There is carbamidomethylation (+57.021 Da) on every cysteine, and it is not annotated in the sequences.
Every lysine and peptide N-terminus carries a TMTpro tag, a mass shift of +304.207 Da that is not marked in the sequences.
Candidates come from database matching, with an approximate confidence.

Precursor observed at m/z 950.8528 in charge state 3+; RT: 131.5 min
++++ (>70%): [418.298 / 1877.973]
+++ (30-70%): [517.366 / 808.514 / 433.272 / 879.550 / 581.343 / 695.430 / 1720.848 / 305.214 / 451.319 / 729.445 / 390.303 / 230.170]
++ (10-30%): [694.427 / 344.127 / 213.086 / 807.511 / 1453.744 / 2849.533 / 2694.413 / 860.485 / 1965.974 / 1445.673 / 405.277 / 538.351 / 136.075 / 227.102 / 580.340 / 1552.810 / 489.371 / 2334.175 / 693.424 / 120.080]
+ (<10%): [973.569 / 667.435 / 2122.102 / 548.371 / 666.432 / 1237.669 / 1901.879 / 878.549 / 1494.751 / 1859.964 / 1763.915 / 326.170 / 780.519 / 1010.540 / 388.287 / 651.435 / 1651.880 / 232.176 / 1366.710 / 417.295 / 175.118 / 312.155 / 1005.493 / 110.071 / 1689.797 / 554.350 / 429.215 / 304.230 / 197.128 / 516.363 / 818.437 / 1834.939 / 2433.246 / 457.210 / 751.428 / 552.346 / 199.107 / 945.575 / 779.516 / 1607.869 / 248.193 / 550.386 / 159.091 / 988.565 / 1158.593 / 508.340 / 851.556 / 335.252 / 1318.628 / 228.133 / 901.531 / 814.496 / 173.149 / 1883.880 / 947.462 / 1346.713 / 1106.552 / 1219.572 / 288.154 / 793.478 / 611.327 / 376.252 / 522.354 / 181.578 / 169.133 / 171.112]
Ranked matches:
  LVPDMIPEVVSEQVSSYLSK, carrying a sodium ion in place of a proton (+21.982 Da) at an undetermined site (90%)
Peak assignments: [(451.32, "y1"), (538.35, "y2"), (651.44, "y3"), (814.50, "y4"), (901.53, "y5"), (988.57, "y6"), (1366.71, "y9"), (1453.74, "y10"), (1552.81, "y11"), (1651.88, "y12"), (1877.97, "y14"), (2122.10, "y16"), (2334.18, "y18"), (2433.25, "y19"), (418.30, "b1"), (517.37, "b2"), (729.45, "b4"), (860.49, "b5"), (973.57, "b6"), (1763.92, "b13"), (1859.96, "y14-H2O"), (1158.59, "y18-H2O(2+)"), (390.30, "a1"), (489.37, "a2"), (945.58, "a6"), (312.16, "internal VPD"), (326.17, "internal PEV"), (344.13, "internal PDM"), (457.21, "internal PDMI"), (136.08, "imm Y"), (305.21, "cleaved tag")]

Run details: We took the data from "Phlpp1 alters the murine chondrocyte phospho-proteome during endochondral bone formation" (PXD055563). The biological source of the sample is Mus musculus. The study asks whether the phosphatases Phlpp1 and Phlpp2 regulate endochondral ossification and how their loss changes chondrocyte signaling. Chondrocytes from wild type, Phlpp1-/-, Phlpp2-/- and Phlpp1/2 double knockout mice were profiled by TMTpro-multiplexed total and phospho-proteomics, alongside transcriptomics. Sample details: material: chondrocytes; extract: total protein (unenriched); fraction: 01. The protein sample was treated with trypsin for digestion. Measured on Orbitrap Fusion Lumos.